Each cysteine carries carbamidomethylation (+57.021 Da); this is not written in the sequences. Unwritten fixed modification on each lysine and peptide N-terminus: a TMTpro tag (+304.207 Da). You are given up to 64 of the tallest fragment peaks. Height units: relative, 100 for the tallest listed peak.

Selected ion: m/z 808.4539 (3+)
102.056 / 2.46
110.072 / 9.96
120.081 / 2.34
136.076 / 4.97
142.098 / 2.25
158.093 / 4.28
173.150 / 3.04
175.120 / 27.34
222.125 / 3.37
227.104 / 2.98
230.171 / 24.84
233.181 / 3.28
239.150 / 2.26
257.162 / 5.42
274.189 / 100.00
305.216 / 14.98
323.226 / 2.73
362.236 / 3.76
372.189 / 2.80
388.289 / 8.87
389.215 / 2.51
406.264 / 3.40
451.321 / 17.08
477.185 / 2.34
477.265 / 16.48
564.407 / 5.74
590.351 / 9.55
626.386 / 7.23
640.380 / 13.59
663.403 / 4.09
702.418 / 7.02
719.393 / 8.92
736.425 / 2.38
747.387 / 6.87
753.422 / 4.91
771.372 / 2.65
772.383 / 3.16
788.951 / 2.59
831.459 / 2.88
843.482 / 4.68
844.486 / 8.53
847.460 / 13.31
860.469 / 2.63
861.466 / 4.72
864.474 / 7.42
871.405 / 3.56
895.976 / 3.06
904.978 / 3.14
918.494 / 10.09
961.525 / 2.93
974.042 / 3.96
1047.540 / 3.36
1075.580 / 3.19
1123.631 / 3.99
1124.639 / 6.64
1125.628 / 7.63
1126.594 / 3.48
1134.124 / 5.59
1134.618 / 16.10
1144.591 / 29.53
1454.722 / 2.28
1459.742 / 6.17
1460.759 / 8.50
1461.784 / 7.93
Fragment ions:
- immonium E, 102.056
- y1-NH3, 158.093
- y1, 175.120
- PE internal, 227.104
- y2-NH3, 257.162
- y2, 274.189
- intact tag, 305.216
- b1, 362.236
- y3-NH3, 372.189
- y3, 389.215
- b2, 477.265
- b3, 590.351
- b6^2+, 640.380
- y6, 702.418
- b4, 719.393
- b8^2+, 753.422
- y11^2+, 788.951
- y7, 831.459
- b10^2+, 861.466
- b11-H2O^2+, 895.976
- b11^2+, 904.978
- y8, 918.494
- b12^2+, 961.525
- y14^2+, 974.042
- y9, 1047.540
- b14^2+, 1075.580
- y10, 1144.591
Plausible peptides:
* GDIEQKPESESILDVR - very strong, 99%
Modifications: only the fixed ones
Calculated monoisotopic mass: 2422.3201 Da
Precursor error: +8.2 ppm
Matched intensity: 56%
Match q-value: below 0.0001
Taxon: Mus musculus
Precursor neutral mass: 2422.340 Da

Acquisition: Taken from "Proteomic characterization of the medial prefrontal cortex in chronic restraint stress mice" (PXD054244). Source species: Mus musculus. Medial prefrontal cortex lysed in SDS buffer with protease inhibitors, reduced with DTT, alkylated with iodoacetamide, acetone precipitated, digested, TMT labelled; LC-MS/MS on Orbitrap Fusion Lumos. Recorded for this sample: material: medial prefrontal cortex. Protease: trypsin. For these measurements the instrument was Orbitrap Fusion Lumos.